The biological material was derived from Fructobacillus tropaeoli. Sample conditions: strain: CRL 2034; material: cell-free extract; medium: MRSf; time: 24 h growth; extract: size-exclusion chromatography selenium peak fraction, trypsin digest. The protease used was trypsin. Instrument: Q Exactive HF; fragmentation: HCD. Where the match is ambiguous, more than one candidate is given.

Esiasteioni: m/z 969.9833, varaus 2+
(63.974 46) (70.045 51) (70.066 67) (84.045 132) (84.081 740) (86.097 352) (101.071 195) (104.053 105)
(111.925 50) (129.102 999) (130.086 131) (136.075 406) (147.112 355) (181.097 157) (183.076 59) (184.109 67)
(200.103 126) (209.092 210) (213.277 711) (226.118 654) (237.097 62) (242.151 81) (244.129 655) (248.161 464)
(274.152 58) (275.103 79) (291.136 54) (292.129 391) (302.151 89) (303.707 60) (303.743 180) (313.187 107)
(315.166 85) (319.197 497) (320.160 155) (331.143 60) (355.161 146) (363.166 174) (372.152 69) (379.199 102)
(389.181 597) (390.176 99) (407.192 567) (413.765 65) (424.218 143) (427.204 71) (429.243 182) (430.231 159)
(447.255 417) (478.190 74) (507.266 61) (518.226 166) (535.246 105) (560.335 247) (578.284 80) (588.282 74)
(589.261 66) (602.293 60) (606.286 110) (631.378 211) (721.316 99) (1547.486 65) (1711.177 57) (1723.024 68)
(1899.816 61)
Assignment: DKYQADGISAQMALQATK (99%)
Monoisotopic mass: 1937.9517 Da; Precursor error: +0.2 ppm; Matched intensity: 75%; Backbone bonds with an ion: 11 of 17; Observed mass: 1937.952 Da
Peaks accounted for:
84.045: imm Q-NH3
84.081: imm K-NH3
86.097: imm L/I
101.071: imm Q
104.053: imm M
129.102: y1-H2O
130.086: y1-NH3
136.075: imm Y
147.112: y1
200.103: int QA
226.118: b2-H2O
242.151: int LQ
244.129: b2
248.161: y2
292.129: int YQ
313.187: int ALQ
319.197: y3
331.143: int AQM
363.166: int YQA
372.152: int QADG
379.199: a3
389.181: b3-H2O
407.192: b3
429.243: y4-H2O
430.231: y4-NH3
447.255: y4
478.190: int YQAD
518.226: b4-NH3
535.246: b4
560.335: y5
588.282: b5-H2O
589.261: b5-NH3
606.286: b5
631.378: y6
721.316: b6